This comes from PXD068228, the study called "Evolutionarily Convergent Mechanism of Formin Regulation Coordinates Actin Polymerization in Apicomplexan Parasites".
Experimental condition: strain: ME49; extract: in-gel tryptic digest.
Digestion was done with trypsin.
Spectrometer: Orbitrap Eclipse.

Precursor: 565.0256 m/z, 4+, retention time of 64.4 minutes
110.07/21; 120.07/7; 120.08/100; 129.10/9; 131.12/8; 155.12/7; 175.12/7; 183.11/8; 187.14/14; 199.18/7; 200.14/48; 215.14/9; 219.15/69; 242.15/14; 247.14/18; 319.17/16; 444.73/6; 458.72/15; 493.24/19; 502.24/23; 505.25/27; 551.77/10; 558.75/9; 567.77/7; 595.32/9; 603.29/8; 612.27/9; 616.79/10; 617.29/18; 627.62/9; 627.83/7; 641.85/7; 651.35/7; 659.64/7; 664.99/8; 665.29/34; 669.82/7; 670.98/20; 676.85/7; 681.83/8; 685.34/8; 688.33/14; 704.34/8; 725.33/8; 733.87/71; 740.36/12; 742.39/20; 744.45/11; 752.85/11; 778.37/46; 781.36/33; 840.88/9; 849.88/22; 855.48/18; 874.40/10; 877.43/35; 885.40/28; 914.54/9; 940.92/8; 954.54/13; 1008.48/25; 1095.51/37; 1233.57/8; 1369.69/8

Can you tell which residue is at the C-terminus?
R = arginine.

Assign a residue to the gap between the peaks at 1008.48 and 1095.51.
The step is 87.03; serine (S) has residue mass 87.03 and matches it.

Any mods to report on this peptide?
Modified: yes (carbamidomethylation on C16).

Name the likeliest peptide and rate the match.
1) FVLQAHGGSQHSMVLC[+57.0215]WSGR 0.99

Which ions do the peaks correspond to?
175.12: y1
319.17: y3
505.25: y4
665.29: y5
778.37: y6
877.43: y7
1008.48: y8
1095.51: y9
616.79: y10²⁺
752.85: y13²⁺
502.24: y13³⁺
781.36: y14²⁺
849.88: y15²⁺
885.40: y16²⁺
670.98: y18³⁺
247.14: b2
740.36: b14²⁺
840.88: y15-H2O²⁺
940.92: y17-NH3²⁺
681.83: b13-H2O²⁺
219.15: a2
242.15: internal-LQ
110.07: imm. H
120.08: imm. F
Likely co-fragmented peptide: NLPDDGQVIFEYRK/3 at m/z 565.29, with y4 595.32, b6 612.27, y5 742.39, y6 855.48, y7 954.54